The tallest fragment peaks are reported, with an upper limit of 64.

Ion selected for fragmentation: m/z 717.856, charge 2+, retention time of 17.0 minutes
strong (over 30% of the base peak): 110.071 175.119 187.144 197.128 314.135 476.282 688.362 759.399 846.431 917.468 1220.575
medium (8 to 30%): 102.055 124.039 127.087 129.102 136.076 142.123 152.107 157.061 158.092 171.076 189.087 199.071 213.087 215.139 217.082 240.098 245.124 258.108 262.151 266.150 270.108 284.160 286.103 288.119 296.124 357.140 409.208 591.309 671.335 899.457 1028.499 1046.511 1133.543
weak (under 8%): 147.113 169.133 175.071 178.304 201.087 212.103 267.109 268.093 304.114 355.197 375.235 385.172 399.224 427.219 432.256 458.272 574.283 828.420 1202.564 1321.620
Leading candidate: LTSSEASAPDTISR (confidence 0.99)
PTMs: none | Elemental formula: C58H99N17O25 | Calculated monoisotopic mass: 1433.6998 Da | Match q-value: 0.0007
Fragment annotation:
y1	175.119
y2	262.151
y3	375.235
y4	476.282
y5	591.309
y6	688.362
y7	759.399
y8	846.431
y9	917.468
y10	1046.511
y11	1133.543
y12	1220.575
y13	1321.620
b2	215.139
y1-NH3	158.092
y2-NH3	245.124
y4-H2O	458.272
y5-NH3	574.283
y6-NH3	671.335
y8-H2O	828.420
y9-H2O	899.457
y10-H2O	1028.499
y12-H2O	1202.564
b2-H2O	197.128
b3-H2O	284.160
a2	187.144
internal-SS-H2O	157.061
internal-TS-H2O	171.076
internal-SS	175.071
internal-TS	189.087
internal-SE-H2O	199.071
internal-EA	201.087
internal-PD	213.087
internal-SE	217.082
internal-SEA-H2O	270.108
internal-SSE-H2O	286.103
internal-SEA	288.119
internal-PDT-H2O	296.124
internal-SSE	304.114
internal-PDT	314.135
internal-APDT	385.172
internal-PDTI	427.219
immonium E	102.055

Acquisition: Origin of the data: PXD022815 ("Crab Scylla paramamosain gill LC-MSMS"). This sample is of Scylla paramamosain origin. Proteins were digested with trypsin. Measured on Orbitrap Fusion Lumos (HCD).